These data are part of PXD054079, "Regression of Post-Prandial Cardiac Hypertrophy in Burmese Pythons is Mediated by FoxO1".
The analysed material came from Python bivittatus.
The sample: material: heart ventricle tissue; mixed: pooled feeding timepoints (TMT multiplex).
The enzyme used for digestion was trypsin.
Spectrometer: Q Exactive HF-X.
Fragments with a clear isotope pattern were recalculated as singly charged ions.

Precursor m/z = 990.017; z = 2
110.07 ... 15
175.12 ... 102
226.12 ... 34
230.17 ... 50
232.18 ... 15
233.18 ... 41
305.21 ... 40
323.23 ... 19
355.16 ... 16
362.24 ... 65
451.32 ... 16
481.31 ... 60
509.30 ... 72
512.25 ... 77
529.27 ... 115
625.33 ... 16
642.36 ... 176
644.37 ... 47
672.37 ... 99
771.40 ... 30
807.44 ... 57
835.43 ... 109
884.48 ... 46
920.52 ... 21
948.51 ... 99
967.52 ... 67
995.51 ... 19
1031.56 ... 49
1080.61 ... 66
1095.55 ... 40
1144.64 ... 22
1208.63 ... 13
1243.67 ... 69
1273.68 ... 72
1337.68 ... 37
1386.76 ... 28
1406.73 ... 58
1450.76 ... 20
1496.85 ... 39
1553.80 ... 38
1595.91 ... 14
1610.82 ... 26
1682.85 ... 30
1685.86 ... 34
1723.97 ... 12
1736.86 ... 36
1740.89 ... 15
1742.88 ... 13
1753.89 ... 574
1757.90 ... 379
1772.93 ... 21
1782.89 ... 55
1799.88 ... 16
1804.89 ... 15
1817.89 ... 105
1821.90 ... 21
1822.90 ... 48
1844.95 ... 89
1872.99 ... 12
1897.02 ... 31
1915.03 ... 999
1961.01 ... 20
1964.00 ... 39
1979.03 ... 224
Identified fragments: y1 = 175.12 | y4 = 529.27 | y5 = 642.36 | y6 = 771.40 | y7 = 884.48 | b1 = 362.24 | b2 = 509.30 | b3 = 672.37 | b4 = 835.43 | b5 = 948.51 | b6 = 1095.55 | b7 = 1208.63 | b8 = 1337.68 | b9 = 1450.76 | y4-NH3 = 512.25 | y5-NH3 = 625.33 | y8-CH4SO = 967.52 | y9-CH4SO = 1080.61 | y10-CH4SO = 1243.67 | y11-CH4SO = 1406.73 | y12-CH4SO = 1553.80 | b6-CH4SO = 1031.56 | b7-CH4SO = 1144.64 | b8-CH4SO = 1273.68 | b9-CH4SO = 1386.76 | a2 = 481.31 | a3 = 644.37 | a4 = 807.44 | a5 = 920.52 | p = 1979.03 | int PQE = 355.16 | tag ion = 305.21
Best match: (+304.21)-GFYYLM(+15.99)LELPQER
Confidence: 0.99
Molecular formula: C86[13C]7H140N18[15N]2O25S; Calculated mass: 1978.0195 Da; Matched intensity: 42%; Bonds covered: 10 of 12; Observed mass: 1978.019 Da